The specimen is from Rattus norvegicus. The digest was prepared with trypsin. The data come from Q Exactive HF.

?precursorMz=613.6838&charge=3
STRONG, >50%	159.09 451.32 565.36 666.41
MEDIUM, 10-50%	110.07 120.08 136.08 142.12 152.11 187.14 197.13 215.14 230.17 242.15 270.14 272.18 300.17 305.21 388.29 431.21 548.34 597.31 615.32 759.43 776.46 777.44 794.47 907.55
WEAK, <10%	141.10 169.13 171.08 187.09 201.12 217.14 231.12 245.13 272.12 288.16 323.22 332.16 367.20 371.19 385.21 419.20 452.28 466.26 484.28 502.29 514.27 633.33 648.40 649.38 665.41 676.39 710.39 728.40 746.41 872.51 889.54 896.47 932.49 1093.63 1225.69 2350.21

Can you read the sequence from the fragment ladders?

The neutral mass calculated from the precursor m/z 613.6838 and charge 3+ is 1838.030 Da.

We read the y series from the C-terminus, starting from water plus a proton (19.018):
y1 451.32: +432.30 = K(+304.21)
y2 565.36: +114.04 = N
y3 666.41: +101.05 = T
y4 794.47: +128.06 = Q
y5 907.55: +113.08 = L/I
y6 1093.63: +186.08 = W
Remaining mass between the last y ion and MH+: 745.41 = residues left unassigned

The b series goes from the N-terminus, and its starting value is a proton (1.007):
b2 215.14: +214.13 = a gap that fits L/I + T (order open)
b(n) 502.29: +287.15 = a gap that fits M + R (order open)
b(n) 633.33: +131.04 = M
b(n) 746.41: +113.08 = L/I
b(n) 932.49: +186.08 = W

The steps fix [214.13][287.15]MLWLQTNK(+304.21), where a mass stands for residues that they leave open. Mass does not tell L from I, so L stands for either.

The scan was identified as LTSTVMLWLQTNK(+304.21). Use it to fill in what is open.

LT accounts for the 214.13 gap (calc. 214.132).
STV accounts for the 287.15 gap (calc. 287.148).
The whole peptide comes to 1838.030 Da, against 1838.030 measured.

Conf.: 99%
Peak annotations: 451.32 -> y1, 565.36 -> y2, 666.41 -> y3, 794.47 -> y4, 907.55 -> y5, 1093.63 -> y6, 215.14 -> b2, 502.29 -> b5, 633.33 -> b6, 746.41 -> b7, 932.49 -> b8, 548.34 -> y2-NH3, 648.40 -> y3-H2O, 649.38 -> y3-NH3, 776.46 -> y4-H2O, 777.44 -> y4-NH3, 889.54 -> y5-H2O, 197.13 -> b2-H2O, 385.21 -> b4-H2O, 484.28 -> b5-H2O, 615.32 -> b6-H2O, 728.40 -> b7-H2O, 187.14 -> a2, 201.12 -> internal-TV, 217.14 -> internal-ML-CO, 231.12 -> internal-VM, 242.15 -> internal-LQ, 245.13 -> internal-ML, 270.14 -> internal-STV-H2O, 272.18 -> internal-LW-CO, 288.16 -> internal-STV, 300.17 -> internal-LW, 332.16 -> internal-TVM, 419.20 -> internal-STVM, 431.21 -> internal-MLW, 159.09 -> imm W, 305.21 -> intact tag